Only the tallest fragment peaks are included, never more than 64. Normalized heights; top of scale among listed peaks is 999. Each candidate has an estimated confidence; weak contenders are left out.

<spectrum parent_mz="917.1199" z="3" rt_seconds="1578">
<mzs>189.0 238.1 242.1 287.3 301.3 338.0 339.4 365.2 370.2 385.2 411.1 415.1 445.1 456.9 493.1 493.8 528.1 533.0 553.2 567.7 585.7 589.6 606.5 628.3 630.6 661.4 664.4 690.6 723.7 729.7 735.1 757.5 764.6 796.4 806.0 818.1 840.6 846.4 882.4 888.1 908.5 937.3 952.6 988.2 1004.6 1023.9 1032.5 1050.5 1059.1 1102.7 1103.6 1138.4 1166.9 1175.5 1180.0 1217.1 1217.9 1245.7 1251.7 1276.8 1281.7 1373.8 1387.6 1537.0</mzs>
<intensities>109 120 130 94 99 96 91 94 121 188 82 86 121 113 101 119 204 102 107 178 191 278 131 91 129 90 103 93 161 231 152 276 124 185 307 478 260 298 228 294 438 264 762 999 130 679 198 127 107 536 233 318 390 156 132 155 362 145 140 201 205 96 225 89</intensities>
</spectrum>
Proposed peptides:
  STAGTGASAAAAGGGGSAAVTTSGGVGAGAGTRGK, probability 90%
Modified residues: none; Molecular formula: C108H185N39O45; Theoretical neutral mass: 2748.3387 Da; Precursor mass error: -0.3 ppm; Cleavages seen: 13 of 34; Protein match: Arf-GAP with GTPase, ANK repeat and PH domain-containing protein 2 (Agap2, Q3UHD9); Residues: 226-260; Precursor neutral mass: 2748.338 Da; Order not shown by the fragments: S1-T2, A12-V20, T22-G29, A30-K35
Peak annotations:
mz,ion
988.2,y25++
952.6,y24++
1023.9,y26++
1102.7,y28++
1166.9,y30++
1138.4,y29++
846.4,b11
589.6,y6
757.5,b10-H2O or y9-NH3
882.4,b23++ or y34-H2O+++
1276.8,y15
1175.5,y14
1217.1,y31++
1245.7,y32++
189.0,b2
1059.1,y27++

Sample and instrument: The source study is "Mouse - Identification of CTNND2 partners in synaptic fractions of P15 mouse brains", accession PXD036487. Taxonomy: Mus musculus. The sample: strain: Swiss; material: brain synaptic membrane fraction; time: postnatal day 15. The proteins were cleaved with trypsin. Spectra from Orbitrap Fusion, fragmentation method HCD. Fragments were measured at unit resolution, so match them within 0.5 m/z.